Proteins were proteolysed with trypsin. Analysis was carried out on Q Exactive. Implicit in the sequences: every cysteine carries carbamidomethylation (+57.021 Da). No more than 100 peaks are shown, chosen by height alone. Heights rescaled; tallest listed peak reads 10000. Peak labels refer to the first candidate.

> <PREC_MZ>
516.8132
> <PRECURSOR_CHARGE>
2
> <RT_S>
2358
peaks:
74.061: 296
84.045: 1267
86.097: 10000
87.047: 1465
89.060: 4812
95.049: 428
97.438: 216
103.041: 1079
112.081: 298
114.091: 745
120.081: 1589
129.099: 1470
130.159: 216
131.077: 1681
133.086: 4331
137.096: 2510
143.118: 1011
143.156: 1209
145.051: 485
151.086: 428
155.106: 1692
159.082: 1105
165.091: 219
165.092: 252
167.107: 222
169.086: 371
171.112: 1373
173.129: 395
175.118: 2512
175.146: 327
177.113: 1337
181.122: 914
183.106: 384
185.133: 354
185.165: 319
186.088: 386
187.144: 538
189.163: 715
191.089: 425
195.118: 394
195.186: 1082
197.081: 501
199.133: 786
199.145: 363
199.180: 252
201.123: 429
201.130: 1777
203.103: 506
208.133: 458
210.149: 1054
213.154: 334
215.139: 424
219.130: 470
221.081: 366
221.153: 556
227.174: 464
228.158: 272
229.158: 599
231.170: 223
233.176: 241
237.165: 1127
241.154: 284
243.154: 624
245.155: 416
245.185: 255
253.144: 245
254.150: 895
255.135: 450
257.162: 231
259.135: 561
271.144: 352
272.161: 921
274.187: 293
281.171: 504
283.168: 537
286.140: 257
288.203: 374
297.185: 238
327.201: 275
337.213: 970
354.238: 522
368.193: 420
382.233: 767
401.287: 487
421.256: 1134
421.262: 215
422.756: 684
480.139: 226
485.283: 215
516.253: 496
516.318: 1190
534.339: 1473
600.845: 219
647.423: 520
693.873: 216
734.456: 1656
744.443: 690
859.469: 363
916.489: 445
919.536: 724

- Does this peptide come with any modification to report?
  Negative.

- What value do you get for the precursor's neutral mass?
  In daltons, 1031.612, from (m/z − 1.00728) × 2.

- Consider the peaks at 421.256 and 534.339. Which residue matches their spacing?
  They sit 113.083 apart, and that matches leucine or isoleucine (L/I) (residue mass 113.084).

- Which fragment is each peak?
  [(175.118, "y1 +R"), (274.187, "y2 +V"), (421.256, "y3 +F"), (534.339, "y4 +I"), (647.423, "y5 +I"), (734.456, "y6 +S"), (919.536, "y8 +GQ"), (171.112, "b2 +LG"), (257.162, "y2-NH3"), (422.756, "y7-H2O^2+"), (368.193, "b4-H2O"), (143.118, "a2"), (84.045, "immonium Q-NH3"), (86.097, "immonium L/I"), (120.081, "immonium F")]

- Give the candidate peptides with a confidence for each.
  LGQSIIFVR 99%

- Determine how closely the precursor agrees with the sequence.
  The theoretical value, m/z 516.8137, yields a relative error of -0.9 ppm.